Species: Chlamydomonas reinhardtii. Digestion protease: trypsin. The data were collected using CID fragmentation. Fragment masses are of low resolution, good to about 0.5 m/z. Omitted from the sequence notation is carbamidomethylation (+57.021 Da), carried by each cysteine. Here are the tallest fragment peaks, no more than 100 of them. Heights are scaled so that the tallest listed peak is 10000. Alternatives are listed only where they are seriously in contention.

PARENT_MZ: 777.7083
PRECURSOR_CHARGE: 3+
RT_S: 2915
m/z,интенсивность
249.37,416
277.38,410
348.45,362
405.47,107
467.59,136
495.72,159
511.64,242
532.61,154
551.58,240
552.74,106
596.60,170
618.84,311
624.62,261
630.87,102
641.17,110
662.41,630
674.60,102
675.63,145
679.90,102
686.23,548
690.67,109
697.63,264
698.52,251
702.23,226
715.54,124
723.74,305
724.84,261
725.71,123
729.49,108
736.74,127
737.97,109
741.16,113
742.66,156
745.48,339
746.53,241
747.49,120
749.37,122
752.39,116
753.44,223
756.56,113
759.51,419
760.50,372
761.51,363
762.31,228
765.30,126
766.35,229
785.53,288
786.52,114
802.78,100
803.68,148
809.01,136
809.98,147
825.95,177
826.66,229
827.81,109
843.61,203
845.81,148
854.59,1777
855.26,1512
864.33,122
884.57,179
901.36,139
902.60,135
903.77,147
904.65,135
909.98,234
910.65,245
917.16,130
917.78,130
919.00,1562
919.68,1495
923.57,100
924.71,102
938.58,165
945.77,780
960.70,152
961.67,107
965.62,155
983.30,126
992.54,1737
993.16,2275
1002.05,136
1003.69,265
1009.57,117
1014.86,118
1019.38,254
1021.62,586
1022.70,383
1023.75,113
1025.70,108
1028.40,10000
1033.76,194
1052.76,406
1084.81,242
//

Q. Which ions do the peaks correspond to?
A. 785.53 y6+, 1021.62 y8+, 697.63 y12++, 854.59 y15++, 919.00 y16++, 1028.40 y18++, 1084.81 y19++, 277.38 b2+, 348.45 b3+, 624.62 b5+, 1003.69 y8-H2O+, 249.37 a2+, 992.54 y17++ or b9-NH3+, 786.52 y6+ iso1, 1022.70 y8+ iso1

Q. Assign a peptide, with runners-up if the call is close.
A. YLAFEGEQASTLHVSSLYCR
Confidence: 99%

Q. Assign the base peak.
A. m/z 1028.40 corresponds to y18++, i.e. the last 18 residues (AFEGEQASTLHVSSLYCR), charge 2+.

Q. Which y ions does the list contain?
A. y6, y8, y12, y15, y16, y18 and y19.

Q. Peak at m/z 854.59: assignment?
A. The ion y15++ accounts for m/z 854.59: the last 15 residues (GEQASTLHVSSLYCR), charge 2+.